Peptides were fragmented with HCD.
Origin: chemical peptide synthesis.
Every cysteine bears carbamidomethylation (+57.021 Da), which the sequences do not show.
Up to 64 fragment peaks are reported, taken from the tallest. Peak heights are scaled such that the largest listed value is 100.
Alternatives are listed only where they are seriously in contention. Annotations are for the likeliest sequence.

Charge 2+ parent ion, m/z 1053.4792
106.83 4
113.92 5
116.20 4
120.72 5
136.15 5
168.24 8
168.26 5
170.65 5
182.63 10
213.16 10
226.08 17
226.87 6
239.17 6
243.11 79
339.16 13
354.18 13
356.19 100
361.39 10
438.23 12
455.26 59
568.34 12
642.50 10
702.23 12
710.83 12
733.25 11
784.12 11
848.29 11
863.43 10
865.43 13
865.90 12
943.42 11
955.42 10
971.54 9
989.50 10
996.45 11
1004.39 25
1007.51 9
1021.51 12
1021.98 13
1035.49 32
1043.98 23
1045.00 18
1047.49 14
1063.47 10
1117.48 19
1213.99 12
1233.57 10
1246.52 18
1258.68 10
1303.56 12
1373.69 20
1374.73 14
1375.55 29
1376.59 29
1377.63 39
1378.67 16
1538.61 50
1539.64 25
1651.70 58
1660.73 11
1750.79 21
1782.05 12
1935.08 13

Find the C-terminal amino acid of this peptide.
Glutamate, written E.

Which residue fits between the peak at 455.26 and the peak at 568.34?
Gap 113.08: leucine or isoleucine (L/I), residue mass 113.08.

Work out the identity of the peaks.
226.08 is b2-NH3, 243.11 is b2, 339.16 is b3-NH3, 356.19 is b3, 438.23 is b4-NH3, 455.26 is b4, 568.34 is b5, 733.25 is y6, 848.29 is y7, 989.50 is b8, 996.45 is y16^2, 1004.39 is y8, 1117.48 is y9, 1246.52 is y10, 1258.68 is b10, 1373.69 is b11, 1375.55 is y11, 1538.61 is y12, 1651.70 is y13, 1750.79 is y14

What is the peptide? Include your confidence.
NQLVIYEEIRDPEEDDE - very high

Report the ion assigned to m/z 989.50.
Peak m/z 989.50 -> b8: the first 8 residues (NQLVIYEE), charge 1+.

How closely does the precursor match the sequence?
+0.1 ppm, based on a calculated m/z of 1053.4791.